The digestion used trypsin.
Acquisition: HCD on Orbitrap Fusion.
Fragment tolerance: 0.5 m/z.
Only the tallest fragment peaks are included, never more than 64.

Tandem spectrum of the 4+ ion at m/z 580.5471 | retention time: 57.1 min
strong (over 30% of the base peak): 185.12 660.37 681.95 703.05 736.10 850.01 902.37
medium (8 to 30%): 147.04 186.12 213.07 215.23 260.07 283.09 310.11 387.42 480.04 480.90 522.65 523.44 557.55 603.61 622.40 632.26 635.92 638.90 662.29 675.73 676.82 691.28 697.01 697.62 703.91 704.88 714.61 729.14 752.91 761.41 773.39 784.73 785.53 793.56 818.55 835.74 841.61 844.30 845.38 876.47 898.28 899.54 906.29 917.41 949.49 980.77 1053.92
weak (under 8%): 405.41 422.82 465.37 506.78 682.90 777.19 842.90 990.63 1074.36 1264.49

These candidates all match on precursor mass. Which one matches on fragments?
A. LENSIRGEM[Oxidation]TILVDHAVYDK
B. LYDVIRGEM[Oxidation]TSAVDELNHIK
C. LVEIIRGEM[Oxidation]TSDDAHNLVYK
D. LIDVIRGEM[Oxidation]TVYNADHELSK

Choice C (LVEIIRGEM[Oxidation]TSDDAHNLVYK). For the b and y ions, the match counts are 9 for A, 5 for B, 21 for C and 8 for D.

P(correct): 0.99
Fragment assignments: 147.04 is y1, 185.12 is a2, 213.07 is b2, 310.11 is y2, 387.42 is y6(2+), 422.82 is y7(2+), 622.40 is y16(3+), 660.37 is y17(3+), 703.05 is y18(3+), 736.10 is y19(3+), 773.39 is y6, 842.90 is b15(2+), 844.30 is y7, 876.47 is y15(2+), 899.54 is b16(2+), 1053.92 is y18(2+), 1074.36 is y9